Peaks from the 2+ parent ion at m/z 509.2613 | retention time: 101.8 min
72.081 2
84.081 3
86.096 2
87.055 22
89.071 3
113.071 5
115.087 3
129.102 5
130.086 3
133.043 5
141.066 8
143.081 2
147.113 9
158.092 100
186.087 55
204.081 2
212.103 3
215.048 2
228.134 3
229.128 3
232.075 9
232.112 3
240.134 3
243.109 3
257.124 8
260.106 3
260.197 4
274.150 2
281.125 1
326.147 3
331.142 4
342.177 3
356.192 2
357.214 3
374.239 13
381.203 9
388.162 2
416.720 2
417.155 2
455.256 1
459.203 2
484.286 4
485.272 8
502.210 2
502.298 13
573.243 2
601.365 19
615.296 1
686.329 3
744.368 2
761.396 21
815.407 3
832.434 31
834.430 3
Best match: (+57.02)-GAAC(+57.02)VQNLK
Estimated confidence: 70%
Could also be: anything else [30%]
Neutral mass: 1016.508 Da
Peak identities: y1 147.113, y2 260.197, y3 374.239, y4 502.298, y5 601.365, y6 761.396, y6++ 381.203, y7 832.434, y7++ 416.720, b2 186.087, b3 257.124, b4 417.155, y1-H2O 129.102, y1-NH3 130.086, y3-NH3 357.214, y4-H2O 484.286, y4-NH3 485.272, y6-NH3 744.368, y7-NH3 815.407, a1 87.055, a2 158.092, a3 229.128, internal AA-CO 115.087, internal AA 143.081, internal AC(+57.02)-CO 204.081, internal VQ 228.134, internal AC(+57.02) 232.075, internal C(+57.02)V-CO 232.112, internal QN 243.109, internal C(+57.02)V 260.106, internal AC(+57.02)V 331.142, internal VQN 342.177, internal QNL 356.192, internal C(+57.02)VQ 388.162, internal AC(+57.02)VQ 459.203, internal C(+57.02)VQN 502.210, V immonium 72.081, K-NH3 immonium 84.081, L/I immonium 86.096, C(cam) immonium 133.043

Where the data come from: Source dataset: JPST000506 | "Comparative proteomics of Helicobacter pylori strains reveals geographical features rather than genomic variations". Experimental condition: organism: Helicobacter pylori. Digestion: trypsin.